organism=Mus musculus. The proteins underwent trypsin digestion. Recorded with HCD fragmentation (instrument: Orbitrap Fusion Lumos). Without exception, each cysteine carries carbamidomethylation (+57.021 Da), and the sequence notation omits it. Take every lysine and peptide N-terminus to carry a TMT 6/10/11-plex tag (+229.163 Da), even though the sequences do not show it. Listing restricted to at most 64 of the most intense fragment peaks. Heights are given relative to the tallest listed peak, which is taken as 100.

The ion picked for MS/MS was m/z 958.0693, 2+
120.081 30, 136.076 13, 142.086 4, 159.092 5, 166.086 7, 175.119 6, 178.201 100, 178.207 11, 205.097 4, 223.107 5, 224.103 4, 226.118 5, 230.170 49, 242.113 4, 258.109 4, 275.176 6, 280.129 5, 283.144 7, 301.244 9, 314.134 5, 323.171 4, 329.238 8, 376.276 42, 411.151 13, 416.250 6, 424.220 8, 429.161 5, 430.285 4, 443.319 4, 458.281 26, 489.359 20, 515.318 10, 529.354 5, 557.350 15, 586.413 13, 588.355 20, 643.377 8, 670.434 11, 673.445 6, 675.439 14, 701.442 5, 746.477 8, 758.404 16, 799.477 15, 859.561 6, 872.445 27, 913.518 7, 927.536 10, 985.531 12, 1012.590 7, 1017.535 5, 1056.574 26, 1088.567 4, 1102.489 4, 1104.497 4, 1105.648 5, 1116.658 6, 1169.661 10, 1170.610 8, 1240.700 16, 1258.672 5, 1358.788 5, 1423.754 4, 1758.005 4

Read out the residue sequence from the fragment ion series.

The precursor has m/z 958.0693 and charge 2+, which gives a neutral mass of 1914.124 Da.

y series read C-terminus first; origin at water plus a proton (19.018):
y1 376.276: +357.258 = K(+229.16)
y2 489.359: +113.083 = L/I
y3 675.439: +186.080 = W
y4 746.477: +71.038 = A
y5 859.561: +113.084 = L/I
y7 1116.658: +257.097 = a mass that would fit A + W, or C(+57.02) + P, or E + Q
y9 1358.788: +242.130 = a mass that would fit E + L/I
From the final y ion to the full peptide (MH+): 556.34 = an unassigned stretch

b ions, from the N-terminus, starting at a proton (1.007):
b1 329.238: +328.231 = V with the terminal +229.16
b2 458.281: +129.043 = E
b3 557.350: +99.069 = V
b4 670.434: +113.084 = L/I
b5 799.477: +129.043 = E
b6 927.536: +128.059 = Q
b7 1056.574: +129.038 = E
b8 1169.661: +113.087 = L/I
b9 1240.700: +71.039 = A
MH+ minus water minus the last b ion: 656.42 = an unassigned stretch

Answer: the peptide is VEVLEQELAWLK, with calculated mass 1914.123 Da. These steps cannot tell L from I.

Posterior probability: 99%
Marked peaks: [(159.092, "immonium W"), (230.170, "intact tag"), (301.244, "a1"), (329.238, "b1"), (376.276, "y1"), (430.285, "a2"), (458.281, "b2"), (489.359, "y2"), (529.354, "a3"), (557.350, "b3"), (670.434, "b4"), (675.439, "y3"), (746.477, "y4"), (799.477, "b5"), (859.561, "y5"), (927.536, "b6"), (1056.574, "b7"), (1116.658, "y7"), (1169.661, "b8"), (1240.700, "b9"), (1358.788, "y9")]